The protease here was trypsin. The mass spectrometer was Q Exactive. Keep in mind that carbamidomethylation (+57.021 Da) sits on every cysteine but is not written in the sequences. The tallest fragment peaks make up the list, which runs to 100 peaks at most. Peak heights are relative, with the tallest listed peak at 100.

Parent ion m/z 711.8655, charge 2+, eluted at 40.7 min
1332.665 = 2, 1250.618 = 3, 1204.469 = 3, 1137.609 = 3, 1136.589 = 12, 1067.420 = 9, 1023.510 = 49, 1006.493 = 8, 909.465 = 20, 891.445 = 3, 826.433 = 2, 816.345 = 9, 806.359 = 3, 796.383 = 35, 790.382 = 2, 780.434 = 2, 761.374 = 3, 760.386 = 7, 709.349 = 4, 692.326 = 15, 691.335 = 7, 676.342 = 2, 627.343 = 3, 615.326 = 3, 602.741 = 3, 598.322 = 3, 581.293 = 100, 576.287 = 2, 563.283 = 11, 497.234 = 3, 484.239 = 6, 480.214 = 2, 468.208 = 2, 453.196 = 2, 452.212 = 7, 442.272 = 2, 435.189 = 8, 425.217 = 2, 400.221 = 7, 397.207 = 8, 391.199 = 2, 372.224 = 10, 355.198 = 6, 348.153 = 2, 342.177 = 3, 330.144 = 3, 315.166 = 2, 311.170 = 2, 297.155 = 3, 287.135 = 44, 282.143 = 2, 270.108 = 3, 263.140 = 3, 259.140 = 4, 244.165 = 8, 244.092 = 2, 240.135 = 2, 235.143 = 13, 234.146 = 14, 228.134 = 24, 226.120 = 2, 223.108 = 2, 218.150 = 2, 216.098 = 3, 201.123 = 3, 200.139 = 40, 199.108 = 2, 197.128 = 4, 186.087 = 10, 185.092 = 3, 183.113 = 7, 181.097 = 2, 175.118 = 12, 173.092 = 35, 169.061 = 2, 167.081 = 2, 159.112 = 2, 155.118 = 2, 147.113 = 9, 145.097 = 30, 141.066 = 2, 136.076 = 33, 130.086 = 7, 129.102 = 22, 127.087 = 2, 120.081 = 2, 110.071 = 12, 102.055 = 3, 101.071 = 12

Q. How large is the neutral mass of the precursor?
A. 1421.716 Da, found by subtracting 1.00728 from the m/z and multiplying the difference by 2.

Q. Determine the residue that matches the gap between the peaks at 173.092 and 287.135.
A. A gap of 114.043 fits asparagine (N), residue mass 114.043.

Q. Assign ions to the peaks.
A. imm Q (101.071) | y1-H2O (129.102) | y1-NH3 (130.086) | imm Y (136.076) | a2 (145.097) | y1 (147.113) | internal PS-H2O (167.081) | b2 (173.092) | internal LS-H2O (183.113) | internal PS (185.092) | internal AN (186.087) | internal NI-CO (200.139) | internal LS (201.123) | internal SQ (216.098) | internal QP (226.120) | internal NI (228.134) | y2 (234.146) | a3 (259.140) | b3-NH3 (270.108) | b3 (287.135) | internal NLS-H2O (297.155) | internal NLS (315.166) | internal PSY-H2O (330.144) | internal NIN (342.177) | internal PSY (348.153) | a4 (372.224) | y3 (397.207) | b4 (400.221) | internal PSYS (435.189) | y4 (484.239) | b5-NH3 (497.234) | y5-H2O (563.283) | y5 (581.293) | b6 (627.343) | y6-H2O (691.335) | y6-NH3 (692.326) | y6 (709.349) | y7 (796.383) | y8-H2O (891.445) | y8 (909.465) | y9-NH3 (1006.493) | y9 (1023.510) | y10 (1136.589) | y11 (1250.618)

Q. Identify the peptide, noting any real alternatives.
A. TANINLSQPSYSK
Match confidence: 0.99
Alternatives: nothing close

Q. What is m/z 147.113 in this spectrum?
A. You are looking at y1 at m/z 147.113, which corresponds to the last residue (K), charge 1+.

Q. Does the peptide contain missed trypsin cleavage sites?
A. No.

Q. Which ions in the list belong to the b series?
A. b2, b3, b4 and b6.